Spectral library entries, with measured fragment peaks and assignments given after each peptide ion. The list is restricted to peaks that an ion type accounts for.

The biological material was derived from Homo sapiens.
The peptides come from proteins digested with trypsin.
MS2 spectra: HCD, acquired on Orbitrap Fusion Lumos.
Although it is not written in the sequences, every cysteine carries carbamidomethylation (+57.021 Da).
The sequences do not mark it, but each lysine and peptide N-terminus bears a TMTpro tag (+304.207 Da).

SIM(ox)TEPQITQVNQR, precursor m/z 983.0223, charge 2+
[951.023, 100] (precursor-CH4SO(2+))
[1083.589, 29] (y9)
[477.336, 9] (a2)
[392.247, 8] (b1)
[818.459, 8] (b5-CH4SO)
[882.457, 8] (b5)
[1396.716, 8] (y12-CH4SO)
[1212.632, 7] (y10)
[1509.801, 6] (y13-CH4SO)
[505.331, 6] (b2)
[1313.680, 5] (y11)
[745.395, 4] (y6)
[974.015, 3] (precursor-H2O(2+))
[305.214, 3] (cleaved tag)
[652.366, 3] (b3)
[175.119, 3] (y1)
[1156.650, 2] (b8-CH4SO)
[1066.565, 2] (y9-NH3)
[1460.712, 2] (y12)
[364.252, 2] (a1)
[400.194, 2] (y3-NH3)
[417.220, 2] (y3)
[644.347, 2] (y5)
[689.415, 1] (b4-CH4SO)
[858.478, 1] (y7)
[1573.802, 1] (y13)
[487.320, 1] (b2-H2O)
[753.412, 1] (b4)
[1107.564, 1] (b7)
Probability: 0.99

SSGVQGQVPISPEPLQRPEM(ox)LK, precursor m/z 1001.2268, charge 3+
[979.894, 100] (precursor-CH4SO(3+))
[1047.575, 68] (b8)
[948.507, 47] (b7)
[978.051, 26] (y14(2+))
[946.052, 25] (y14-CH4SO(2+))
[716.420, 22] (y9(2+))
[1423.776, 20] (b12-H2O)
[763.429, 19] (b5)
[1891.106, 16] (y14-CH4SO)
[607.374, 15] (a4)
[635.369, 14] (b4)
[1257.716, 13] (b10)
[937.539, 12] (y5)
[1019.576, 11] (a8)
[1593.931, 11] (y11-CH4SO)
[820.448, 10] (b6)
[479.281, 9] (b2)
[392.247, 9] (b1)
[684.421, 8] (y9-CH4SO(2+))
[1657.919, 8] (y11)
[1955.079, 8] (y14)
[536.300, 7] (b3)
[451.323, 7] (y1)
Probability: 0.98